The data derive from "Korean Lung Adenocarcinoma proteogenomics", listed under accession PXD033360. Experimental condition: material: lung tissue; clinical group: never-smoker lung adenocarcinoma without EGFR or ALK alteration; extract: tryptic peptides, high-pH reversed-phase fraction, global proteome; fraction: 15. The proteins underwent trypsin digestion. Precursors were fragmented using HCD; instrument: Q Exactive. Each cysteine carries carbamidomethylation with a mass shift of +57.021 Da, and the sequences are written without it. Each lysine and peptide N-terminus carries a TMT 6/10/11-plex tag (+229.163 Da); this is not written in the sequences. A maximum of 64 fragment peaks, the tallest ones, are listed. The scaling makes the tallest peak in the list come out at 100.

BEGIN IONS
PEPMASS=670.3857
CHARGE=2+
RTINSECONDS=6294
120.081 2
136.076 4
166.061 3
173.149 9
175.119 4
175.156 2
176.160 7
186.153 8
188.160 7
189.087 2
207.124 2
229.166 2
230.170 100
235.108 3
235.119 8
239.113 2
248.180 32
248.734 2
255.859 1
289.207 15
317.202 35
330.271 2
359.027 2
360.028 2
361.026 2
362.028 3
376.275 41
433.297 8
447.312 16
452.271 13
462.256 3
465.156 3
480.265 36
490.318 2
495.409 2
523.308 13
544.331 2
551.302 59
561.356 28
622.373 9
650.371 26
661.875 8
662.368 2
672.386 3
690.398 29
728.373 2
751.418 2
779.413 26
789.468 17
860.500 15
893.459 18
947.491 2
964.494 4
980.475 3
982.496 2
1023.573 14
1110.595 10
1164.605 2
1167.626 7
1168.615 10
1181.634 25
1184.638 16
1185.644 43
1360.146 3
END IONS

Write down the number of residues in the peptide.
It contains 8 residues.

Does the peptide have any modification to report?
Nope.

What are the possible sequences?
SYAVENAK
Estimated probability: 0.99

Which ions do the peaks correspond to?
tag ion = 230.17; b3 = 551.30; y1 = 376.28; b2 = 480.27; b1 = 317.20; y4 = 690.40; y3 = 561.36; b5 = 779.41; b4 = 650.37; b6 = 893.46; y5 = 789.47; y2 = 447.31; a1 = 289.21; y6 = 860.50; y7 = 1023.57; a3 = 523.31; a2 = 452.27; a4 = 622.37; prec-NH3++ = 661.88; immonium Y = 136.08; b7 = 964.49; int(YA) = 235.11; y4-H2O = 672.39; b2-H2O = 462.26; a5 = 751.42; y3-NH3 = 544.33

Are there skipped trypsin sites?
None.

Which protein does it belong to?
Tryptophan--tRNA ligase, cytoplasmic (WARS1, P23381), residues 213 to 220.

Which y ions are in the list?
y1, y2, y3, y4, y5, y6 and y7.

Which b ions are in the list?
b1, b2, b3, b4, b5, b6 and b7.